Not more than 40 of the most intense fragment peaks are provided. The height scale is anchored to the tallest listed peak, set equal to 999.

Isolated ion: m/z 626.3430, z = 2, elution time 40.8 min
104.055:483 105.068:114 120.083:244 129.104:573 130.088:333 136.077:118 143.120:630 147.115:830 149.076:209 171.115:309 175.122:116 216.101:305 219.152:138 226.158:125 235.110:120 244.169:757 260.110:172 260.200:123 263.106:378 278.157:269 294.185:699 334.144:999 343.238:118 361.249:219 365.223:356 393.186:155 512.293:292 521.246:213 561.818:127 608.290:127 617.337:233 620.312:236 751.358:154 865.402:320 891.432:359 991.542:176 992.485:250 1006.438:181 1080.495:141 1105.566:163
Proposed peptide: ERFETLDTLK
Chance of being right: 0.90
Calculated monoisotopic mass: 1250.6507 Da | Share of listed intensity explained: 30% | Bonds covered: 4 of 9 | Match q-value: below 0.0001
Assigned peaks:
104.055 483 n/a
105.068 114 n/a
120.083 244 immonium F
129.104 573 y1-18
130.088 333 y1-17
136.077 118 n/a
143.120 630 n/a
147.115 830 y1
149.076 209 n/a
171.115 309 n/a
175.122 116 n/a
216.101 305 n/a
219.152 138 n/a
226.158 125 n/a
235.110 120 n/a
244.169 757 n/a
260.110 172 n/a
260.200 123 y2
263.106 378 n/a
278.157 269 n/a
294.185 699 n/a
334.144 999 n/a
343.238 118 y3-18
361.249 219 y3
365.223 356 n/a
393.186 155 n/a
512.293 292 n/a
521.246 213 n/a
561.818 127 y9^2+
608.290 127 n/a
617.337 233 prec-18^2+
620.312 236 n/a
751.358 154 n/a
865.402 320 n/a
891.432 359 b7
991.542 176 n/a
992.485 250 b8
1006.438 181 n/a
1080.495 141 n/a
1105.566 163 b9
Probable second peptide in the scan: GLSQNMVQDMK, 2+, precursor 625.81. Ions: b2 171.115, y2 278.157, y3 393.186, y4 521.246, y5 620.312, y6 751.358, y7 865.402, y9 1080.495

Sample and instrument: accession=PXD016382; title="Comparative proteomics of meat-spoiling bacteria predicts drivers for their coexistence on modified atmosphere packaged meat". Recorded for this sample: material: bacterial cells; medium: meat simulation medium; time: exponential growth phase. Proteins were cut into peptides with trypsin. Run on Q Exactive HF-X, fragmented with HCD.